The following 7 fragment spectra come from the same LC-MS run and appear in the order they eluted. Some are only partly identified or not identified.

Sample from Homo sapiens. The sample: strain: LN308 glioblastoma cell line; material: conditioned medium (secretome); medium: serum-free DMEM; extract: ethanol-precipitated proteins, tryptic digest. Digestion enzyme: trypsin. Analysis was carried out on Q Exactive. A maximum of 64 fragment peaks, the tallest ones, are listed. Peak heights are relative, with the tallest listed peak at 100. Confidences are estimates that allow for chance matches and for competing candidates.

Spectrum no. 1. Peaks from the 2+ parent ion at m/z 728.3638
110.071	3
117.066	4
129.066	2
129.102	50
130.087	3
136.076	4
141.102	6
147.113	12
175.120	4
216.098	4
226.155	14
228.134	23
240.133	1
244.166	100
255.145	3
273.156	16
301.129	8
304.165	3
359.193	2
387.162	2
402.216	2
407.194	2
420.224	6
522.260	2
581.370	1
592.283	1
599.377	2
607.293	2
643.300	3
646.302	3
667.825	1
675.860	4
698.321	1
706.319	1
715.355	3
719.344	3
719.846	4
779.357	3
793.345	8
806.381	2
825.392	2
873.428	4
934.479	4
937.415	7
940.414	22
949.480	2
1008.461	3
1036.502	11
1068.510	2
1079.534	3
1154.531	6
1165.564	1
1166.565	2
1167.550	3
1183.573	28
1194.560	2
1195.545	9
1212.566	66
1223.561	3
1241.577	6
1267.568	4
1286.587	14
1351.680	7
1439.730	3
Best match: (+57.02)-SKFSNNAKYDPK
Assignment confidence: 0.50
Runners-up: SK(+57.02)FSNNAKYDPK (0.20)
Assigned peaks (first sequence): y(1) at 147.113, y(2) at 244.166, y(3) at 359.193, y(4) at 522.260, y(8) at 949.480, y(9) at 1036.502, y(10) at 1183.573, b(2) at 273.156, b(3) at 420.224, b(7) at 806.381, b(8) at 934.479, b(10) at 1212.566, y(1)-H2O at 129.102, y(1)-NH3 at 130.087, y(2)-H2O at 226.155, y(10)-H2O at 1165.564, b(2)-H2O at 255.145, b(3)-H2O at 402.216, b(9)-H2O at 1079.534, b(10)-H2O at 1194.560, b(10)-NH3 at 1195.545, b(11)-H2O²⁺ at 646.302, a(1) at 117.066, precursor-NH3²⁺ at 719.846, internal-SNNA at 387.162, internal-KYD at 407.194, imm. Y at 136.076

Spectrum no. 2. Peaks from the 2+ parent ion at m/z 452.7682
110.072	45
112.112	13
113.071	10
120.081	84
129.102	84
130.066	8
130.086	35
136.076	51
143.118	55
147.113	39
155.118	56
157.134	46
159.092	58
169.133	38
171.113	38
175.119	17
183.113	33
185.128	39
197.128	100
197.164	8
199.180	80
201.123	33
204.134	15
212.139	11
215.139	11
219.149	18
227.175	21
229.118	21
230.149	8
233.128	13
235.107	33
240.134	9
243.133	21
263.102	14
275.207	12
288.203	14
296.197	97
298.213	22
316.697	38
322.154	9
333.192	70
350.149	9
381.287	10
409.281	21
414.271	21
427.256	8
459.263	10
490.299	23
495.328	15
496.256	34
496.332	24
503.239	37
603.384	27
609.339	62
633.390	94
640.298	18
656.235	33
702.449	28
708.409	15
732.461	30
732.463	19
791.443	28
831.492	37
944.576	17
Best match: (+26.02)-LGVLYWK
Assignment confidence: 0.70
Assigned peaks: y(1) at 147.113, y(2) at 333.192, y(3) at 496.256, y(4) at 609.339, y(5) at 708.409, b(2) at 197.128, b(3) at 296.197, b(4) at 409.281, y(1)-H2O at 129.102, y(1)-NH3 at 130.086, a(1) at 112.112, a(2) at 169.133, a(4) at 381.287, imm. Y at 136.076, imm. W at 159.092

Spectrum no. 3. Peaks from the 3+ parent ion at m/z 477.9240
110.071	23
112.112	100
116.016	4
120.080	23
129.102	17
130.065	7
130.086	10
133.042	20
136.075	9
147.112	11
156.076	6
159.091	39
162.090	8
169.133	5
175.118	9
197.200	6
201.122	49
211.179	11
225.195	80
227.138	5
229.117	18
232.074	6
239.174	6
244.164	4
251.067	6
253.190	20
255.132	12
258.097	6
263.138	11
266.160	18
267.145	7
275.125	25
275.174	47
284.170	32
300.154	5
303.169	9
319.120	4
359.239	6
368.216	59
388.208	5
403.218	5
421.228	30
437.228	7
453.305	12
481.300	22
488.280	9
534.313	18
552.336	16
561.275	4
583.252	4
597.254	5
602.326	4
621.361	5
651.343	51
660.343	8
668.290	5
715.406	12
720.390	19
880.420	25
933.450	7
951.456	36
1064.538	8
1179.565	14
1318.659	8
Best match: (+26.02)-LLDIAC(+57.02)WIHHK
Assignment confidence: 0.85
Mods: an acetaldehyde adduct on the N-terminus and carbamidomethylation on C6; Stretches of unproven order: L1-L2
Assigned peaks: y(1) at 147.112, y(2) at 284.170, y(3) at 421.228, y(4) at 534.313, y(5) at 720.390, y(6) at 880.420, y(7) at 951.456, y(8) at 1064.538, y(9) at 1179.565, b(2) at 253.190, b(3) at 368.216, b(4) at 481.300, b(5) at 552.336, y(1)-H2O at 129.102, y(1)-NH3 at 130.086, y(2)-H2O at 266.160, y(2)-NH3 at 267.145, y(3)-H2O at 403.218, a(1) at 112.112, a(2) at 225.195, a(4) at 453.305, internal-LD-CO at 201.122, internal-LD at 229.117, internal-AC(+57.02) at 232.074, internal-HH at 275.125, internal-DIA at 300.154, internal-IHH at 388.208, internal-WIH at 437.228, internal-C(+57.02)WIH at 597.254, imm. H at 110.071, imm. C(cam) at 133.042, imm. W at 159.091

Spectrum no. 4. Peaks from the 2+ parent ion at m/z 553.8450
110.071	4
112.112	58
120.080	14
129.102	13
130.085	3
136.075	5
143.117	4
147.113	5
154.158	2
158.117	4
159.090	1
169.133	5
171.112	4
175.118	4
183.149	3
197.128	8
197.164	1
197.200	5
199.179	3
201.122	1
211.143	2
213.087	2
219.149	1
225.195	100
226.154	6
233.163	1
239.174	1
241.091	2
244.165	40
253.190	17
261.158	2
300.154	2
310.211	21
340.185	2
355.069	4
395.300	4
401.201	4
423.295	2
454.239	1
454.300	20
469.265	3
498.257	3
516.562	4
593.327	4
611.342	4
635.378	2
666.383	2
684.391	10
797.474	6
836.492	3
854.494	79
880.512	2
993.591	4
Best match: (+26.02)-LLGIETPLPK
Assignment confidence: 0.50
Assigned peaks: y(1) at 147.113, y(2) at 244.165, y(4) at 454.300, y(6) at 684.391, y(7) at 797.474, y(8) at 854.494, b(2) at 253.190, b(3) at 310.211, b(4) at 423.295, y(1)-H2O at 129.102, y(1)-NH3 at 130.085, y(2)-H2O at 226.154, y(6)-H2O at 666.383, b(6)-H2O at 635.378, a(1) at 112.112, a(2) at 225.195, a(4) at 395.300, internal-LG-CO at 143.117, internal-LG at 171.112, internal-PL-CO at 183.149, internal-PL at 211.143, internal-GIE at 300.154, internal-GIET at 401.201

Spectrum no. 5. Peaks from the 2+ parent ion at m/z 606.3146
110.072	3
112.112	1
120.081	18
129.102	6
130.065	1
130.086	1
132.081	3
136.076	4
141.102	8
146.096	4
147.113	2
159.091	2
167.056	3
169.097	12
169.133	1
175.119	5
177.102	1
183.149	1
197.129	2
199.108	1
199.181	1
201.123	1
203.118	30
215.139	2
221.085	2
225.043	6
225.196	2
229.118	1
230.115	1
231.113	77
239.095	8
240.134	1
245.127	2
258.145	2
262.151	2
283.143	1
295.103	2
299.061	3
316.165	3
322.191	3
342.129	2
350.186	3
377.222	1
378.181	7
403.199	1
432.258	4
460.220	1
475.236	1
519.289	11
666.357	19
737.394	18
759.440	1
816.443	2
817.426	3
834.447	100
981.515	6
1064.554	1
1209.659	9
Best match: (+26.02)-FGFPAFSGISR
Assignment confidence: 0.70
Assigned peaks: y(1) at 175.119, y(2) at 262.151, y(4) at 432.258, y(5) at 519.289, y(6) at 666.357, y(7) at 737.394, y(8) at 834.447, y(9) at 981.515, b(2) at 231.113, b(3) at 378.181, b(4) at 475.236, y(2)-NH3 at 245.127, y(8)-H2O at 816.443, y(8)-NH3 at 817.426, a(1) at 146.096, a(2) at 203.118, a(3) at 350.186, internal-PA-CO at 141.102, internal-PA at 169.097, internal-IS at 201.123, internal-SGI-H2O at 240.134, internal-SGI at 258.145, internal-FPA at 316.165, internal-PAFS at 403.199, internal-PAFSG at 460.220, imm. F at 120.081

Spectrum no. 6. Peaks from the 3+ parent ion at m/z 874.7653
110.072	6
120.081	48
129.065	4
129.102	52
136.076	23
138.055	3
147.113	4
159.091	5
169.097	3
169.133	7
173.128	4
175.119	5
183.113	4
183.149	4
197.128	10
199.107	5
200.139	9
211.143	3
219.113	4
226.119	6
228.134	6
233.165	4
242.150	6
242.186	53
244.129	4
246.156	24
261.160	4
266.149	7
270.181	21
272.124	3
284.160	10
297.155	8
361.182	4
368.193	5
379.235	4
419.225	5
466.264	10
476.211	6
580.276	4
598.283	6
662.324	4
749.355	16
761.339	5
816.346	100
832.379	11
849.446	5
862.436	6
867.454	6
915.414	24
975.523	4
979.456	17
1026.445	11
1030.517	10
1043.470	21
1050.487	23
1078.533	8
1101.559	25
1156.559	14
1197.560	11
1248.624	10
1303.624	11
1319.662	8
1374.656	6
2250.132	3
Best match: (+57.02)-VLPAQATEYAFAFIQVPQDDDAR
Assignment confidence: 0.65
Assigned peaks: y(1) at 175.119, y(2) at 246.156, y(3) at 361.182, y(4) at 476.211, y(7) at 816.346, y(8) at 915.414, y(9) at 1043.470, y(10) at 1156.559, y(11) at 1303.624, y(12) at 1374.656, b(2) at 270.181, b(8) at 867.454, b(9) at 1030.517, b(10) at 1101.559, b(11) at 1248.624, b(12) at 1319.662, y(9)-NH3 at 1026.445, b(8)-H2O at 849.446, a(1) at 129.102, a(2) at 242.186, internal-PA at 169.097, internal-VP-CO at 169.133, internal-LP-CO at 183.149, internal-VP at 197.128, internal-QV-CO at 200.139, internal-LP at 211.143, internal-AF at 219.113, internal-PQ at 226.119, internal-QV at 228.134, internal-FI-CO at 233.165, internal-IQ at 242.150, internal-FI at 261.160, internal-PAQ at 297.155, internal-PAQA at 368.193, internal-PAQATE at 598.283, imm. F at 120.081, imm. Y at 136.076

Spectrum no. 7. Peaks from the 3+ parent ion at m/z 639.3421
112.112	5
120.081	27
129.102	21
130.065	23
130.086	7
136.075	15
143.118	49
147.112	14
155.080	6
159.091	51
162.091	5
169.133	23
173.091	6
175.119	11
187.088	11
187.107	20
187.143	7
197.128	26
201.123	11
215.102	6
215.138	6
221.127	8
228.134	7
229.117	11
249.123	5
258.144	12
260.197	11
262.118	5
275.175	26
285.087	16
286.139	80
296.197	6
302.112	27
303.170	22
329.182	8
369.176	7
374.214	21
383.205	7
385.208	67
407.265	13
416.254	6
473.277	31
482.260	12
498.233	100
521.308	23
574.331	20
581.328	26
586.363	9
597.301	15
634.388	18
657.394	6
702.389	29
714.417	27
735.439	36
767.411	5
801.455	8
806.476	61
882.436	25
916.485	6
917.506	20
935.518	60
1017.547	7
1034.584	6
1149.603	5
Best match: (+57.02)-LDVPVWDVEATLNFLK
Assignment confidence: 0.70
Assigned peaks: y(1) at 147.112, y(2) at 260.197, y(3) at 407.265, y(4) at 521.308, y(5) at 634.388, y(6) at 735.439, y(7) at 806.476, y(8) at 935.518, y(9) at 1034.584, y(10) at 1149.603, b(2) at 286.139, b(3) at 385.208, b(4) at 482.260, b(5) at 581.328, b(6) at 767.411, b(7) at 882.436, y(1)-H2O at 129.102, y(1)-NH3 at 130.086, y(8)-H2O at 917.506, a(1) at 143.118, a(2) at 258.144, internal-AT-H2O at 155.080, internal-VP-CO at 169.133, internal-AT at 173.091, internal-DV-CO at 187.107, internal-TL-CO at 187.143, internal-VP at 197.128, internal-VE-CO at 201.123, internal-DV at 215.102, internal-TL at 215.138, internal-LN at 228.134, internal-VE at 229.117, internal-NF at 262.118, internal-VPV at 296.197, internal-WD at 302.112, internal-TLN at 329.182, internal-PVW at 383.205, internal-PVWD at 498.233, internal-PVWDV at 597.301, imm. F at 120.081, imm. W at 159.091